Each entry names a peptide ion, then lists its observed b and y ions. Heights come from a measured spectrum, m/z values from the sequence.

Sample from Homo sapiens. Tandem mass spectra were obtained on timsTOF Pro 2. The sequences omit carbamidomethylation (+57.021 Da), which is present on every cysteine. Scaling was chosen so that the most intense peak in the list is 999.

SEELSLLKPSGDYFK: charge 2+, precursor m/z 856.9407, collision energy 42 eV
```
(346.124,999) b3
(546.241,651) b5
(629.293,303) y5
(659.325,838) b6
(772.409,459) b7
(813.378,732) y7
(941.473,141) y8
(1054.557,50) y9
(1084.589,535) b10
(1141.610,651) b11
(1167.641,272) y10
(1254.673,822) y11
(1256.637,252) b12
```

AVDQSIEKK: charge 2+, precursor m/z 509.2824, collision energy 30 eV
```
(404.250,609) y3
(501.230,754) b5
(604.366,754) y5
(614.314,540) b6
(732.425,383) y6
(743.357,408) b7
(847.452,999) y7
(946.520,496) y8
```

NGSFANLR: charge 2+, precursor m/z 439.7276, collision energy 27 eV
```
(402.246,32) y3
(473.283,307) y4
(591.252,317) b6
(620.352,999) y5
(707.383,268) y6
(764.405,134) y7
```

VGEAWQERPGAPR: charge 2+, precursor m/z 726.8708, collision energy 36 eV
```
(357.177,728) b4
(497.283,258) y5
(543.256,999) b5
(653.384,877) y6
(800.357,561) b7
(1181.570,780) b11
```

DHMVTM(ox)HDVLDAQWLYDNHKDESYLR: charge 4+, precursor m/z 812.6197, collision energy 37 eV
```
(492.189,461) b8++
(541.723,547) b9++
(598.265,999) b10++
(655.779,265) b11++
(667.341,283) y5
(691.297,921) b12++
(720.331,575) y11++
(731.285,360) b6
(782.368,283) y6
(933.942,420) y14++
(1026.974,762) y16++
(1083.516,529) y17++
(1190.564,643) y19++
(1439.655,233) y11
```